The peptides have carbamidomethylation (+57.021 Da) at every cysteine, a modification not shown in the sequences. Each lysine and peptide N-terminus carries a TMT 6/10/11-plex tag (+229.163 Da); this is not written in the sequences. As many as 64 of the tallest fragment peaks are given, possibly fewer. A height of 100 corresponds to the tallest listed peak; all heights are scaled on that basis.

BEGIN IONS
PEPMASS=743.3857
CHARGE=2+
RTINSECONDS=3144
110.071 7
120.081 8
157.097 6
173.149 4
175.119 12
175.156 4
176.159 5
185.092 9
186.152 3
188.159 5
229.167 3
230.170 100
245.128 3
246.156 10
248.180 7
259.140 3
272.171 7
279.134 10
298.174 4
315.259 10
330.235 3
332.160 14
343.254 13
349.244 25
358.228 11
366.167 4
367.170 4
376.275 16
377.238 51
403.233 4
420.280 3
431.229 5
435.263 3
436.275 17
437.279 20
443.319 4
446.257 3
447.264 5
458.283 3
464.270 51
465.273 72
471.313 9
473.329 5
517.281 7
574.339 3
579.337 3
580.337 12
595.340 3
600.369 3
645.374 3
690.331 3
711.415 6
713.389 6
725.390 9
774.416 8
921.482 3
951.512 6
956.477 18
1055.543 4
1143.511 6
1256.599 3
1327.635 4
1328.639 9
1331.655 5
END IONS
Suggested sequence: LSGSAEFTGMTR - strong
PTMs: only the fixed ones
Monoisotopic mass: 1484.7496 Da
Precursor error: +4.9 ppm
Intensity explained: 24%
Bonds covered: 6 of 11
Observed mass: 1484.757 Da
Stretches of unproven order: S2-S4, T8-T11
Peak identities:
* 230.170 = intact tag
* 343.254 = b1+
* 175.119 = y1+
* 315.259 = a1+
* 774.416 = b6+
* 120.081 = F immonium
* 1143.511 = y11+
* 574.339 = b4+
* 259.140 = y2-NH3+
* 921.482 = b7+
* 645.374 = b5+

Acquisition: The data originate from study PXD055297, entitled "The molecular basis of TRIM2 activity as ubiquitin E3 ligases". Organisms in this study: Homo sapiens and Mus musculus. Sample conditions: method: TMT isobaric labelling, high pH reversed-phase fractionation, nanoLC-MS/MS DDA; fraction: fraction 11. The protease here was trypsin. Fragmentation method: HCD.